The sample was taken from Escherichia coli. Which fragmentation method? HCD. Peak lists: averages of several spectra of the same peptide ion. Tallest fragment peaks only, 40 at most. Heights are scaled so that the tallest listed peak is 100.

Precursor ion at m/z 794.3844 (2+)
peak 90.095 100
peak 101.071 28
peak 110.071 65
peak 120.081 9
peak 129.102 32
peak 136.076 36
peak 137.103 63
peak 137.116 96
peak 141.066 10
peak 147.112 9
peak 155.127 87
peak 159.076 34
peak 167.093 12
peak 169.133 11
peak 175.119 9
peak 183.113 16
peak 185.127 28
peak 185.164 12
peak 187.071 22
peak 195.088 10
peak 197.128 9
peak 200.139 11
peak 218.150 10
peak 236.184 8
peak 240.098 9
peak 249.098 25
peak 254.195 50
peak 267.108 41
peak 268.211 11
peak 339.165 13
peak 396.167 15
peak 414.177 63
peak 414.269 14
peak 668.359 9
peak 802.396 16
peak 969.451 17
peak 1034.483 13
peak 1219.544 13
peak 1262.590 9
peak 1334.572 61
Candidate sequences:
- DADGTTR(+10.01)LEYSDVK(+8.01), probability 90%
Modified residues: a heavy SILAC label on R7 and a heavy SILAC label on K14; Calculated monoisotopic mass: 1586.7543 Da; Matched intensity: 38%; Protein match: Fumarate reductase flavoprotein subunit (frdA, P00363); Organism: Escherichia coli; Order taken from the database: D1-A2, D3-E9, Y10-S11
Annotation: 136.076 Imm-Y; 137.116 y1-H2O; 155.127 y1; 159.076 a2; 187.071 b2; 236.184 y2-H2O; 254.195 y2; 969.451 b9; 1219.544 b11; 1334.572 b12